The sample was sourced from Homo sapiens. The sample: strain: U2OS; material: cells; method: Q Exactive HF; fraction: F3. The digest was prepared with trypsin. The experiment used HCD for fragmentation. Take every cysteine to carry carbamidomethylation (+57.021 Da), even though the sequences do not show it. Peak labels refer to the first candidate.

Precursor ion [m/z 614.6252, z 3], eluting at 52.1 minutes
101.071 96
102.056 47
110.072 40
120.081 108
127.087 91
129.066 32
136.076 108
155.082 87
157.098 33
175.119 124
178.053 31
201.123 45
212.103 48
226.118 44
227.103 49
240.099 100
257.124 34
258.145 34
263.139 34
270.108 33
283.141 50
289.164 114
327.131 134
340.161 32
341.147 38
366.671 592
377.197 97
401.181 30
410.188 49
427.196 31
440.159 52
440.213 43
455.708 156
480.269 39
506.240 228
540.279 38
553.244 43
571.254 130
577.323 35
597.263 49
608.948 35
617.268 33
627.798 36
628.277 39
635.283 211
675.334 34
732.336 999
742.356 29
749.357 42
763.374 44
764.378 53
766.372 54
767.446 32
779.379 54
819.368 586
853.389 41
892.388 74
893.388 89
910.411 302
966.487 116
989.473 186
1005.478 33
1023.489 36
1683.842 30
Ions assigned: 101.071 -> imm(Q); 102.056 -> imm(E); 127.087 -> a2; 155.082 -> b2; 175.119 -> y1; 201.123 -> LS internal; 212.103 -> b3; 226.118 -> PQ internal; 227.103 -> PE internal; 258.145 -> GLS internal; 270.108 -> PGD internal; 283.141 -> GPQ internal; 327.131 -> b4; 340.161 -> GPQG internal; 366.671 -> y6++; 377.197 -> y3; 401.181 -> y7-H2O++; 410.188 -> y7++; 440.213 -> b5; 506.240 -> y4; 553.244 -> b6-H2O; 571.254 -> b6; 608.948 -> p-NH3+++; 617.268 -> y5-H2O; 627.798 -> y12-NH3++; 628.277 -> b7; 635.283 -> y5; 732.336 -> y6; 749.357 -> y14-H2O++; 819.368 -> y7; 853.389 -> b9; 893.388 -> b10-NH3; 910.411 -> b10; 989.473 -> y9; 1005.478 -> b11-H2O; 1023.489 -> b11
ID: GPGDLMGPQGLSPEEMAR, 99%
PTMs: none | Chemical formula: C76H124N22O27S2 | Monoisotopic mass: 1840.8448 Da | Mass error: +4.9 ppm | Cleavages seen: 14 of 17 | Source protein: B-cell CLL/lymphoma 9-like protein (BCL9L, Q86UU0) | Protein positions: 802-819 | Species: Homo sapiens | Precursor neutral mass: 1840.854 Da